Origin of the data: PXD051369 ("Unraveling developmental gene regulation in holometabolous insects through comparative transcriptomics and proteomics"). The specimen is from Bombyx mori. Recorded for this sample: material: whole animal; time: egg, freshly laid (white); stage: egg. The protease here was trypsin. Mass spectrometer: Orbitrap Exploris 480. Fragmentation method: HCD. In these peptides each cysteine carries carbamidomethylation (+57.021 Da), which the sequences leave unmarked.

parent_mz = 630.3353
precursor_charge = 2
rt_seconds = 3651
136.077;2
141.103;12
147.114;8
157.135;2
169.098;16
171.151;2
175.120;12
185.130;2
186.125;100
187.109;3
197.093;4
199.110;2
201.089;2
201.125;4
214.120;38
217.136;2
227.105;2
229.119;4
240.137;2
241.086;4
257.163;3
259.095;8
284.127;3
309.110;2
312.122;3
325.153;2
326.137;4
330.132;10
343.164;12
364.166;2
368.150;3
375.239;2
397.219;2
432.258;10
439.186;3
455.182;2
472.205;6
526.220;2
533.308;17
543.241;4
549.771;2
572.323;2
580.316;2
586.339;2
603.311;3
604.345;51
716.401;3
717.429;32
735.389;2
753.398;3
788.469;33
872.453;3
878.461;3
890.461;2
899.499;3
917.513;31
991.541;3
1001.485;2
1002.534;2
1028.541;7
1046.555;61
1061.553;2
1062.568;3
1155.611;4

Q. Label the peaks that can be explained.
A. {"internal AI-CO": 157.135, "y1+": 175.120, "internal AI": 185.130, "a2+": 186.125, "b2-NH3+": 197.093, "internal EA": 201.089, "internal TV": 201.125, "b2+": 214.120, "internal VE": 229.119, "internal EE-H2O": 241.086, "y2-NH3+": 257.163, "internal EE": 259.095, "internal EEA-H2O": 312.122, "b3-H2O+": 325.153, "b3-NH3+": 326.137, "internal EEA": 330.132, "b3+": 343.164, "y3+": 375.239, "y4+": 432.258, "b4-NH3+": 455.182, "b4+": 472.205, "b5-NH3+": 526.220, "y5+": 533.308, "b5+": 543.241, "y6-H2O+": 586.339, "y6+": 604.345, "y7+": 717.429, "y8+": 788.469, "y9-H2O+": 899.499, "y9+": 917.513, "y10-H2O+": 1028.541, "y10+": 1046.555}

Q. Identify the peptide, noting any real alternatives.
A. NVEEAIATGTVR, secure, 99%

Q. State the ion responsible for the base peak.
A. m/z 186.125 is due to a2+, that is, the first 2 residues (NV), charge 1+, minus CO.